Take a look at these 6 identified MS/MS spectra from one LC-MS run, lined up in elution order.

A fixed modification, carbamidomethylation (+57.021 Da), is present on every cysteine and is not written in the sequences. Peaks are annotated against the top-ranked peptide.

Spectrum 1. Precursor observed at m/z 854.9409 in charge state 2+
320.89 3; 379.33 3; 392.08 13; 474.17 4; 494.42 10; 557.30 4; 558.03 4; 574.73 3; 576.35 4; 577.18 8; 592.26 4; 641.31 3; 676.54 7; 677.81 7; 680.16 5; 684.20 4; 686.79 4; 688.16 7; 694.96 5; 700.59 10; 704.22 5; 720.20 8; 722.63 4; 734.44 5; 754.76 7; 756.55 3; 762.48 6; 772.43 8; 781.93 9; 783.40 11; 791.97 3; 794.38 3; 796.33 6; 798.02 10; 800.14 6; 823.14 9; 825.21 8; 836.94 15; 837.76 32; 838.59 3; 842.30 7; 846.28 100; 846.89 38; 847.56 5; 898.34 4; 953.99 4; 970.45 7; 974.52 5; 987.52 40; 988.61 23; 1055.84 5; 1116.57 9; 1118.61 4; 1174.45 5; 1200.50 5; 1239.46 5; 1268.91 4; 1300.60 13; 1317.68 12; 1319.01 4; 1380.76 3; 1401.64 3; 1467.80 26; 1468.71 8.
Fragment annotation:
y4	392.08
y7 +RGD	720.20
y10 +PAV	987.52
y10^2+	494.42
y11 +E	1116.57
y13 +YT	1380.76
y14 +S	1467.80
y14^2+	734.44
b12	1317.68
y10-NH3	970.45
y12-NH3	1200.50
b4-H2O	474.17
b5-NH3	576.35
b6-H2O	704.22
b12-NH3	1300.60
b13-NH3	1401.64
b15^2+ or y15-H2O^2+	781.93
precursor-H2O^2+	846.28
precursor-NH3^2+	846.89
y10 isotope	988.61
y14 isotope	1468.71
Candidate: QISYTEPAVRGDTSGK [probable]
Theoretical neutral mass: 1707.8428 Da
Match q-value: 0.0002

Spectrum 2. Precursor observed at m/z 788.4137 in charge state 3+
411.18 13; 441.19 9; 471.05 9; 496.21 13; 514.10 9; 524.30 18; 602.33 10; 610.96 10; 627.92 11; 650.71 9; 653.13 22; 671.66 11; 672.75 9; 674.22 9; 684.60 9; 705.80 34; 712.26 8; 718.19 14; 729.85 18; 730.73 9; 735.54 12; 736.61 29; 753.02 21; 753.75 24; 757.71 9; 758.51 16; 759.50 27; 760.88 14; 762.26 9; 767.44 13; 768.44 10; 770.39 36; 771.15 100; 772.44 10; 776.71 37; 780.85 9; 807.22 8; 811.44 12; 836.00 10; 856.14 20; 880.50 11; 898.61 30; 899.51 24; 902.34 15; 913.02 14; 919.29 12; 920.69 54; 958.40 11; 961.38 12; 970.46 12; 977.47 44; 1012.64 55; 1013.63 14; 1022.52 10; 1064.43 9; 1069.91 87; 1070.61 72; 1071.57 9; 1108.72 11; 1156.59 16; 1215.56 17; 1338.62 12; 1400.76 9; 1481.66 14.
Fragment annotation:
y7	811.44
y8 +S	898.61
y11^2+ +VEK	627.92
y12^2+ +S	671.66
y18^2+	977.47
y19^2+ +A	1012.64
y20^2+ +D	1069.91
y21^3+ +H	759.50
b4	411.18
b10	1022.52
b15^2+	776.71
b19^2+	970.46
y8-H2O	880.50
y4 or b5	524.30
b6 or y5	653.13
y16^2+ or b17^2+	856.14
y17^2+ or b18^2+	920.69
Candidate: SHDALEANALSVEKSTGEVHLR [confident]
Theoretical neutral mass: 2362.1877 Da
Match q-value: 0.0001

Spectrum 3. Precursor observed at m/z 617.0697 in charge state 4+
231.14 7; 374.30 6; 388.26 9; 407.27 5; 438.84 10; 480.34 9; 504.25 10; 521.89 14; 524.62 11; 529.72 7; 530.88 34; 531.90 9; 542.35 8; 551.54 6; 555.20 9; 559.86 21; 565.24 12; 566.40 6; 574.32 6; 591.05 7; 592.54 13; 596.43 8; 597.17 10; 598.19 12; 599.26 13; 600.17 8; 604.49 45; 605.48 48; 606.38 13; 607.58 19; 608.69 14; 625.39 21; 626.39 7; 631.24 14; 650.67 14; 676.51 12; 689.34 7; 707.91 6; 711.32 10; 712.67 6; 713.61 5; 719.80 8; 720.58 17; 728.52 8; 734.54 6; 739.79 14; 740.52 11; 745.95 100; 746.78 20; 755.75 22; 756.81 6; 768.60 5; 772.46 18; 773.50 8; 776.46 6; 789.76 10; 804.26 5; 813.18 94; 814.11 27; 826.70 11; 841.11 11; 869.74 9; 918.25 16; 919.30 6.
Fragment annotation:
y12^2+	676.51
y13^2+ +S	719.80
y14^2+ +A	755.75
y14^3+	504.25
y15^2+ +D	813.18
y16^2+ +L	869.74
y17^2+ +P	918.25
y18^3+ +N	650.67
y21^3+ +NGD	745.95
b2 +VM	231.14
b6	631.24
Candidate: VMNGDNPLDASGVHPEAYPVVKR [confident]
Theoretical neutral mass: 2464.2169 Da
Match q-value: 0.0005

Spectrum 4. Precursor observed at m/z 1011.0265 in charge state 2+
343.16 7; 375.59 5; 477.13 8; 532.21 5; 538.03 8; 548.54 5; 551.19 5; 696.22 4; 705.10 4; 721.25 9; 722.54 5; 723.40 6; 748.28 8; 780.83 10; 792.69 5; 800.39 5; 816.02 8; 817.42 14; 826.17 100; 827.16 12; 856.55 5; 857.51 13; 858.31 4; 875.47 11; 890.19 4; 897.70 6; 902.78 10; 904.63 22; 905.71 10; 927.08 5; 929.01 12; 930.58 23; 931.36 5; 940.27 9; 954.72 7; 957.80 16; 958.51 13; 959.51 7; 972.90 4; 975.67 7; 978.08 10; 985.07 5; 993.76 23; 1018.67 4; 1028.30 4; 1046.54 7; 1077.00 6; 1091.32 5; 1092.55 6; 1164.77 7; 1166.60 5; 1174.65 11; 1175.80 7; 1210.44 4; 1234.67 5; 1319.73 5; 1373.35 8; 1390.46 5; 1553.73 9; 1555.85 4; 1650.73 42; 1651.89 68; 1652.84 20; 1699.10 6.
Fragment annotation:
y8	817.42
y9 +I	930.58
y11 +ED	1174.65
y14 +YTD	1553.73
y15 +P	1650.73
y15^2+	826.17
y16^2+ +V	875.47
b15^2+	780.83
y8-NH3	800.39
b9-H2O	958.51
b18-H2O^2+	929.01
a4	343.16
b9-H2O isotope	959.51
y11 isotope	1175.80
Candidate: TLGVPYTDEDIAGARESVK [probable]
Theoretical neutral mass: 2020.0113 Da
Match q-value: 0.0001

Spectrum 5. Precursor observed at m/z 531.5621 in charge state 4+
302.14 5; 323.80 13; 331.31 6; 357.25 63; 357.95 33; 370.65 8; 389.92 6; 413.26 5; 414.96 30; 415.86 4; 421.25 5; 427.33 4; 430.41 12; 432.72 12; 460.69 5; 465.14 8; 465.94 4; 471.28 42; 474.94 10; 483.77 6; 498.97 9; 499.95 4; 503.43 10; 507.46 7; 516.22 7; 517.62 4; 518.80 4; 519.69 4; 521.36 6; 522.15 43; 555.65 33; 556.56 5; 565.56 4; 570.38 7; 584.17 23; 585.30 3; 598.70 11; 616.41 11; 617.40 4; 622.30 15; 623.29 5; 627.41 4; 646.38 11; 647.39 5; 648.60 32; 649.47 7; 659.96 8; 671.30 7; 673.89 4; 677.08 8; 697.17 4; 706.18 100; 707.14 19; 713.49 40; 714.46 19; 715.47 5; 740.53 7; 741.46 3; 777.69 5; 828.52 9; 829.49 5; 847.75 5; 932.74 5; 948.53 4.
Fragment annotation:
y3 +AIK	331.31
y4 +V	430.41
y5 +W	616.41
y6 +P	713.49
y6^2+	357.25
y7 +D	828.52
y7^2+	414.96
b5	570.38
b6 +G	627.41
b7 +L	740.53
b10^2+ +KQL	555.65
b11^2+ +G	584.17
b12^2+ +E	648.60
b12^3+	432.72
b13^2+ +D	706.18
b13^3+	471.28
b14^3+ +P	503.43
b16^3+ +WV	598.70
b17^2+ +A	932.74
b17^3+	622.30
b10^3+ or b7^2+	370.65
b9^2+ or y9-H2O^2+	498.97
y5 isotope	617.40
y6 isotope	714.46
b7 isotope	741.46
y7 isotope	829.49
Candidate: NRVSLGLKQLGEDPWVAIK [confident]
Theoretical neutral mass: 2122.1899 Da
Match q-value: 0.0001

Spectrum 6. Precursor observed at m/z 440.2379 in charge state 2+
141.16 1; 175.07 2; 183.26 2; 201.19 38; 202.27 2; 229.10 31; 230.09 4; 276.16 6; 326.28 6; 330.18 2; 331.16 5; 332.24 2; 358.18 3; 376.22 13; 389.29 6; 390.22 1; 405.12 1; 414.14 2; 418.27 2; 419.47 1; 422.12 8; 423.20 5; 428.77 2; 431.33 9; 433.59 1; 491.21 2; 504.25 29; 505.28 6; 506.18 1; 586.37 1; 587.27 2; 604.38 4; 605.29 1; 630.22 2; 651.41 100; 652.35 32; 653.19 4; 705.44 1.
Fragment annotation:
y1 +R	175.07
y2 +T	276.16
y3 +L	389.29
y4 +D	504.25
y5 +F	651.41
y5^2+	326.28
b2 +DL	229.10
b3 +F	376.22
b4 +D	491.21
b5 +L	604.38
b3-H2O	358.18
a2	201.19
precursor-H2O^2+	431.33
y3 isotope	390.22
y4 isotope	505.28
b5 isotope	605.29
y5 isotope	652.35
Candidate: DLFDLTR [confident]
Theoretical neutral mass: 878.4498 Da
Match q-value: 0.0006

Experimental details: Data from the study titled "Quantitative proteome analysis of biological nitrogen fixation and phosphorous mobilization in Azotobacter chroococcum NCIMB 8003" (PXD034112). Label-free quantitative proteomics of the free-living diazotroph Azotobacter chroococcum grown under nitrogen-fixing (diazotrophic) and/or phosphorus-mobilizing conditions. Cells were sampled at matched growth and consumption rates to compare proteome changes between conditions. The dataset was later reanalysed to test how statistical methods affect functional enrichment. Conditions of this sample: organism: Azotobacter chroococcum; strain: NCIMB 8003; material: cells. Protease: trypsin. Note that the data were acquired on Orbitrap Fusion with CID fragmentation. MS2 resolution: low (0.5 m/z tolerance).